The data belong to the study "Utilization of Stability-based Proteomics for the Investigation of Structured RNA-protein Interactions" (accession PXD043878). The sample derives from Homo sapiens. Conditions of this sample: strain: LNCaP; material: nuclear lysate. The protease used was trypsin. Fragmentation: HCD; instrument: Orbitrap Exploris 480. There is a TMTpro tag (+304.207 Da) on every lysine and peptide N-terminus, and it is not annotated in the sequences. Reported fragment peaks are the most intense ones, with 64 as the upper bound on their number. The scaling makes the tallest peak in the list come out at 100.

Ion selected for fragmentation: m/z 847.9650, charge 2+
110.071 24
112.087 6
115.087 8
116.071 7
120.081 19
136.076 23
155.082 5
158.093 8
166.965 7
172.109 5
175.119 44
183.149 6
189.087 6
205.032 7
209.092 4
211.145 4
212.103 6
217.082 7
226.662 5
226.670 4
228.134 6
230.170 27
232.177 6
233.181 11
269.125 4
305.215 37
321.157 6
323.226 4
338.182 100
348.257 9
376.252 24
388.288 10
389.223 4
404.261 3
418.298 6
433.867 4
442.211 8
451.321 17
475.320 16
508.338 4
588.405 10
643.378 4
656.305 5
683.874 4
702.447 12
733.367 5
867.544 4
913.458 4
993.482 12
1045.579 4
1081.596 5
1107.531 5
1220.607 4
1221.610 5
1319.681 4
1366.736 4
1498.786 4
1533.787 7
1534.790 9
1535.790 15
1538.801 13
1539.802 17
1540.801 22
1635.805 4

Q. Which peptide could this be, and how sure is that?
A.
1. AVLNPLCQVDYR - 0.99

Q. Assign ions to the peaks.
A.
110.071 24 n/a
112.087 6 immonium R-NH3
115.087 8 n/a
116.071 7 n/a
120.081 19 n/a
136.076 23 immonium Y
155.082 5 n/a
158.093 8 y1-NH3
166.965 7 n/a
172.109 5 n/a
175.119 44 y1
183.149 6 internal PL-CO
189.087 6 n/a
205.032 7 n/a
209.092 4 n/a
211.145 4 internal PL
212.103 6 internal NP
217.082 7 n/a
226.662 5 n/a
226.670 4 n/a
228.134 6 internal LN
230.170 27 n/a
232.177 6 n/a
233.181 11 n/a
269.125 4 n/a
305.215 37 intact tag
321.157 6 y2-NH3
323.226 4 n/a
338.182 100 y2
348.257 9 a1
376.252 24 b1
388.288 10 n/a
389.223 4 n/a
404.261 3 n/a
418.298 6 n/a
433.867 4 n/a
442.211 8 internal PLCQ
451.321 17 n/a
475.320 16 b2
508.338 4 n/a
588.405 10 b3
643.378 4 n/a
656.305 5 internal PLCQVD
683.874 4 n/a
702.447 12 b4
733.367 5 n/a
867.544 4 n/a
913.458 4 n/a
993.482 12 y8
1045.579 4 n/a
1081.596 5 n/a
1107.531 5 y9
1220.607 4 y10
1221.610 5 y10 iso1
1319.681 4 y11
1366.736 4 n/a
1498.786 4 n/a
1533.787 7 n/a
1534.790 9 n/a
1535.790 15 n/a
1538.801 13 n/a
1539.802 17 n/a
1540.801 22 n/a
1635.805 4 n/a

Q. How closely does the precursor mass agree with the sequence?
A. Theory gives m/z 847.9646; the error is then +0.5 ppm.

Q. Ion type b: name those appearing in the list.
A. b1, b2, b3 and b4.

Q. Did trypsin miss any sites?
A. It has none.